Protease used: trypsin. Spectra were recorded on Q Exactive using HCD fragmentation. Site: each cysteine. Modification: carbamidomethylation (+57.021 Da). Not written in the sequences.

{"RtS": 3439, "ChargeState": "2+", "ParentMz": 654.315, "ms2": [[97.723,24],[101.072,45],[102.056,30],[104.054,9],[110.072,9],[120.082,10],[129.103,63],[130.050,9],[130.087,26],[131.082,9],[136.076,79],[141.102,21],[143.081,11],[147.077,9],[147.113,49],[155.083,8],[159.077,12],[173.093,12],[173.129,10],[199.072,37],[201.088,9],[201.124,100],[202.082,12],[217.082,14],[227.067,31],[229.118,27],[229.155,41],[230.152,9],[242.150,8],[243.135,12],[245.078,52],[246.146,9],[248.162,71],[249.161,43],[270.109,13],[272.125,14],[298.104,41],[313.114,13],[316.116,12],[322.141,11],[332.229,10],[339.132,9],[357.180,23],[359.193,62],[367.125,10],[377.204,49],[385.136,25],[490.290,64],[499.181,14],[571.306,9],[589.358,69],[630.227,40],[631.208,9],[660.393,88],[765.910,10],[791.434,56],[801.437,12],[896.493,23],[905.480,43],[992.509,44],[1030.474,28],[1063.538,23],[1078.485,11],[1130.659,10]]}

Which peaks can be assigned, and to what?
102.056 [a1] | 104.054 [M immonium] | 129.103 [y1-H2O] | 130.087 [y1-NH3] | 131.082 [internal AS-CO] | 147.113 [y1] | 159.077 [internal AS] | 202.082 [internal SN] | 217.082 [a2] | 227.067 [b2-H2O] | 230.152 [y2-H2O] | 243.135 [internal IE] | 245.078 [b2] | 248.162 [y2] | 298.104 [b3-H2O] | 316.116 [b3] | 359.193 [y3-H2O] | 377.204 [y3] | 385.136 [b4-H2O] | 490.290 [y4] | 499.181 [b5-H2O] | 589.358 [y5] | 630.227 [b6-H2O] | 631.208 [b6-NH3] | 660.393 [y6] | 791.434 [y7] | 905.480 [y8] | 992.509 [y9]

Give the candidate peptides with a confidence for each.
EDASNMAVIETK - 99%

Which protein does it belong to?
Alpha-macroglobulin receptor-binding domain-containing protein (NEMVEDRAFT_v1g11150, A7SSB9), residues 466 to 477.

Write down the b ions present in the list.
b2 and b3.

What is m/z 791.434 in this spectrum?
Ion: y7. m/z: 791.434. Corresponds to the last 7 residues (MAVIETK), charge 1+.

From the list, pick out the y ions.
y1, y2, y3, y4, y5, y6, y7, y8 and y9.